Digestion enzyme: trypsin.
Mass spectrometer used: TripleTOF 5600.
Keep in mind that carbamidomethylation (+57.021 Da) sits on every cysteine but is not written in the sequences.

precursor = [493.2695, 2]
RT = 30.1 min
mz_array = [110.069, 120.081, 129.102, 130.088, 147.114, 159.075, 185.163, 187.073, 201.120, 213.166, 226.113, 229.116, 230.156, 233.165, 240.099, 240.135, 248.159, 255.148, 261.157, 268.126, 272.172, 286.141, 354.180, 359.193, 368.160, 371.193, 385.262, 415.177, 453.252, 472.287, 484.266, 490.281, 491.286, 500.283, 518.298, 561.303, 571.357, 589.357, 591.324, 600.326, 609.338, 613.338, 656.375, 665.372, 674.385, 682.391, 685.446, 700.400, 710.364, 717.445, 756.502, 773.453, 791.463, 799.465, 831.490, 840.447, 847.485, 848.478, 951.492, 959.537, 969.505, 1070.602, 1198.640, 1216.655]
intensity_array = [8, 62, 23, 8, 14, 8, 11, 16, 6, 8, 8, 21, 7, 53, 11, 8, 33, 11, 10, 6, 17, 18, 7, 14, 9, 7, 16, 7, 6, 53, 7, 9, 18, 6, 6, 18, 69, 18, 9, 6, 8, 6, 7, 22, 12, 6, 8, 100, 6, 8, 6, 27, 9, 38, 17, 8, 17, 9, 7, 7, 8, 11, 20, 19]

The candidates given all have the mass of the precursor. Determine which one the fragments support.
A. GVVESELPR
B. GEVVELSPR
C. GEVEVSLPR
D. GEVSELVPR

Best fit: C

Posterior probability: 99%
Fragment assignments:
y6	700.40
y5	571.36
y4	472.29
y7	799.47
b3	286.14
y2	272.17
b2	187.07
y3	385.26
y2-NH3	255.15
a2	159.08
b4	415.18
precursor-H2O++	484.27
b3-H2O	268.13
y6-H2O	682.39